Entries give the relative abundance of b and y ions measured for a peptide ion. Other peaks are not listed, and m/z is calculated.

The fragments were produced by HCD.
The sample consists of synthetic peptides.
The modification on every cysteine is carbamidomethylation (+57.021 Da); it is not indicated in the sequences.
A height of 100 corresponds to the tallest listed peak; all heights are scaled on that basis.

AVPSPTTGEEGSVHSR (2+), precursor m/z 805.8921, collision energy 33
171.113  7 [b2], 175.119  3 [y1], 262.151  6 [y2], 399.210  7 [y3], 529.747  3 [y10++], 580.271  3 [y11++],
628.797  100 [y12++], 642.332  12 [y6], 672.313  16 [y13++], 720.839  71 [y14++], 770.374  3 [y15++], 771.374  11 [y7],
900.417  7 [y8], 957.438  17 [y9], 1058.486  19 [y10], 1159.534  8 [y11], 1256.587  27 [y12], 1343.619  7 [y13],
1440.671  11 [y14]

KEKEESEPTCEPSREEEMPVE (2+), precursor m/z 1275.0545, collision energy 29
247.129  3 [y2], 344.182  30 [y3], 386.240  8 [b3], 475.222  11 [y4], 515.282  7 [b4], 644.325  13 [b5],
731.357  7 [b6], 860.400  49 [b7], 908.905  3 [b15++], 973.426  7 [b16++], 1037.947  23 [b17++], 1058.500  4 [b9],
1103.467  100 [b18++], 1146.486  24 [y19++], 1151.994  8 [b19++], 1201.528  49 [b20++], 1202.536  20 [y10], 1211.007  11 [y20++],
1218.531  3 [b10], 1347.573  6 [b11]

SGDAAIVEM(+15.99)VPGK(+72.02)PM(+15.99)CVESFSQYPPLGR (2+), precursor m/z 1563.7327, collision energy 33
175.119  10 [y1], 232.140  17 [y2], 331.125  9 [b4], 402.162  16 [b5], 442.277  11 [y4], 515.246  7 [b6],
539.330  100 [y5], 702.393  71 [y6]

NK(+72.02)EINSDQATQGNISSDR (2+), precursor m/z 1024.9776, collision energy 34
175.119  26 [y1], 290.146  5 [y2], 315.166  100 [b2], 377.178  12 [y3], 444.209  73 [b3], 464.210  30 [y4],
557.293  14 [b4], 577.294  10 [y5], 671.336  2 [b5], 691.337  7 [y6], 748.358  33 [y7], 758.368  2 [b6],
876.417  20 [y8], 977.465  34 [y9], 1048.502  29 [y10], 1176.560  27 [y11], 1291.587  15 [y12], 1378.619  32 [y13],
1492.662  49 [y14], 1605.746  24 [y15], 1734.789  14 [y16]

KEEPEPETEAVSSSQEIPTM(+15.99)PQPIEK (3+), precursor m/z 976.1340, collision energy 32
147.113  10 [y1], 258.145  10 [b2], 276.155  10 [y2], 387.187  10 [b3], 484.240  5 [b4], 486.292  52 [y4],
528.773  35 [y9++], 535.238  2 [b9++], 570.756  12 [b10++], 613.283  35 [b5], 620.291  8 [b11++], 663.807  5 [b12++],
711.404  58 [y6], 839.378  8 [b7], 858.439  8 [y7], 879.389  12 [b16++], 940.426  10 [b8], 959.487  10 [y8],
1056.539  100 [y9], 1069.468  12 [b9], 1140.505  20 [b10], 1169.623  10 [y10], 1239.574  27 [b11], 1298.666  8 [y11],
1326.606  8 [b12], 1413.638  8 [b13], 1757.771  5 [b16], 1870.855  5 [b17]

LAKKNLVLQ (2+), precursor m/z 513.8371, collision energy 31
147.076  100 [y1], 185.128  14 [b2], 260.160  75 [y2], 384.261  11 [b7++], 421.777  17 [y7++], 440.803  18 [b8++],
457.295  21 [y8++], 555.361  4 [b5], 668.445  13 [b6], 714.451  10 [y6], 767.514  60 [b7], 842.546  14 [y7],
880.598  45 [b8], 913.583  7 [y8]

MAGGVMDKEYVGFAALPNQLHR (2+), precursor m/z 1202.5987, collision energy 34
175.119  50 [y1], 312.178  15 [y2], 425.262  10 [y3], 553.320  7 [y4], 764.416  98 [y6], 790.359  5 [b8],
877.500  27 [y7], 919.401  4 [b9], 948.537  23 [y8], 1019.574  38 [y9], 1166.643  21 [y10], 1223.664  100 [y11],
1322.733  38 [y12], 1485.796  30 [y13], 1614.839  18 [y14]

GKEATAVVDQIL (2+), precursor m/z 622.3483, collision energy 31
132.102  29 [y1], 186.124  12 [b2], 245.186  39 [y2], 315.166  7 [b3], 329.182  10 [b7++], 373.245  3 [y3],
378.716  8 [b8++], 386.203  11 [b4], 436.230  19 [b9++], 487.251  12 [b5], 488.271  4 [y4], 500.259  10 [b10++],
556.801  7 [b11++], 558.288  21 [b6], 593.838  2 [y11++], 657.357  58 [b7], 756.425  42 [b8], 871.452  22 [b9],
999.511  100 [b10], 1058.573  3 [y10], 1112.595  11 [b11]

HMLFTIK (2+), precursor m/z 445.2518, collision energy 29
147.113  100 [y1], 260.197  29 [y2], 269.107  98 [b2], 315.657  5 [b5++], 361.245  21 [y3], 382.191  34 [b3],
508.313  16 [y4], 529.259  36 [b4], 621.397  55 [y5], 630.307  50 [b5], 743.391  9 [b6], 752.438  65 [y6]

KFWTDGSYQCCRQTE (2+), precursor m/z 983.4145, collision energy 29
148.060  9 [y1], 276.171  37 [b2], 462.250  50 [b3], 533.268  22 [y4], 563.298  17 [b4], 678.325  82 [b5],
693.298  27 [y5], 795.335  9 [b12++], 845.833  35 [y13++], 853.329  51 [y6], 859.364  21 [b13++], 909.888  45 [b14++],
919.367  26 [y14++], 981.388  44 [y7], 1113.500  10 [b9], 1144.451  37 [y8], 1231.483  17 [y9], 1288.505  100 [y10],
1403.531  40 [y11], 1504.579  37 [y12]